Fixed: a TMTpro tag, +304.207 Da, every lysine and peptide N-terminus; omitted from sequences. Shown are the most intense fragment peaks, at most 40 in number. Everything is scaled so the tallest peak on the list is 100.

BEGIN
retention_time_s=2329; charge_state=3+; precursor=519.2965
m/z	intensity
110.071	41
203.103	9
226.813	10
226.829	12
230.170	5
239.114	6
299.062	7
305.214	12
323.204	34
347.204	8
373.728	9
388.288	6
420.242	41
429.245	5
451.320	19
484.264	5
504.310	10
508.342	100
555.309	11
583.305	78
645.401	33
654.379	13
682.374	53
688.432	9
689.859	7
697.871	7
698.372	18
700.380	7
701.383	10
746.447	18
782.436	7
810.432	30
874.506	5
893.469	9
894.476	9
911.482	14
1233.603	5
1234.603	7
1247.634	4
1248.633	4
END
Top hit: DYVQTHGK
Probability: 99%
PTMs: only the fixed ones
Formula: C57[13C]14H112N14[15N]4O20
Theoretical neutral mass: 1554.8651 Da
Mass error: +1.6 ppm
Intensity explained: 78%
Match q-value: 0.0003
Taxon: Bdellovibrio bacteriovorus
Observed mass: 1554.868 Da
Residues whose order the peaks leave open: none
Interpreted peaks:
508.342: y2
583.305: b2
682.374: b3
110.071: H immonium
420.242: b1
323.204: y3^2
645.401: y3
810.432: b4
451.320: y1
746.447: y4
911.482: b5
654.379: a3
305.214: intact tag
555.309: a2
894.476: b5-18 isotope
893.469: b5-18
373.728: y4^2
782.436: a4
239.114: internal TH
429.245: y5-17^2
874.506: y5

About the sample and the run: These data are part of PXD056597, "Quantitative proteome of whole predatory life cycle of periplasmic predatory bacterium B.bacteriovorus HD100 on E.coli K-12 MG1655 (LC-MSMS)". Taxonomy: Bdellovibrio bacteriovorus HD100. Conditions of this sample: strain: HD100 and K-12 MG1655; material: cell pellet; genotype: wild type; medium: Ca/HEPES buffer. Proteins were digested with trypsin. The spectra were recorded on Orbitrap Fusion Lumos.